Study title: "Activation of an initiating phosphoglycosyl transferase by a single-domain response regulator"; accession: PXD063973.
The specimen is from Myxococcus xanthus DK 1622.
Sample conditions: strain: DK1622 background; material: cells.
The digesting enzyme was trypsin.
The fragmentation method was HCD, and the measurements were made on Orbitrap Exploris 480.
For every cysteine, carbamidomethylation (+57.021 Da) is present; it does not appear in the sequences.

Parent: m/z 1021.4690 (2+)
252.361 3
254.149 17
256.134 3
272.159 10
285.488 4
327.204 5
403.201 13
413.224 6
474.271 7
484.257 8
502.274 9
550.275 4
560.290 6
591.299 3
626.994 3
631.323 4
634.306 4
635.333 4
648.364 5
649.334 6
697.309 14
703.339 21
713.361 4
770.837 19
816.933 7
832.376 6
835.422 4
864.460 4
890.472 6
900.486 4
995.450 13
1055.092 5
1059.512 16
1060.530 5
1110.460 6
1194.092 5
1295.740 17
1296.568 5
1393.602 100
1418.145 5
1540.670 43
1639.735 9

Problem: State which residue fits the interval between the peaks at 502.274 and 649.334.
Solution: The separation is 147.060, consistent with phenylalanine (F) at residue mass 147.068.

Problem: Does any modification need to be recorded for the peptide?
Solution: No, none to report.

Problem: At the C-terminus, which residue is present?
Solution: Arginine, symbol R.

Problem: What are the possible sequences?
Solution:
#1 ASLMVFPWDYEPSTGDAR	99%

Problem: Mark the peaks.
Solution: b(3)-H2O 254.149; b(3) 272.159; b(4) 403.201; a(5) 474.271; b(5)-H2O 484.257; b(5) 502.274; b(6)-H2O 631.323; b(6) 649.334; y(12)++ 697.309; y(7) 703.339; y(13)++ 770.837; y(8) 832.376; y(9) 995.450; y(10) 1110.460; y(11) 1296.568; y(12) 1393.602; y(13) 1540.670; y(14) 1639.735

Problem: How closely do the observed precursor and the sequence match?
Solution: The calculated m/z is 1021.4698, so the error is -0.8 ppm.

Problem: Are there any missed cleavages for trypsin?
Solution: Count: 0.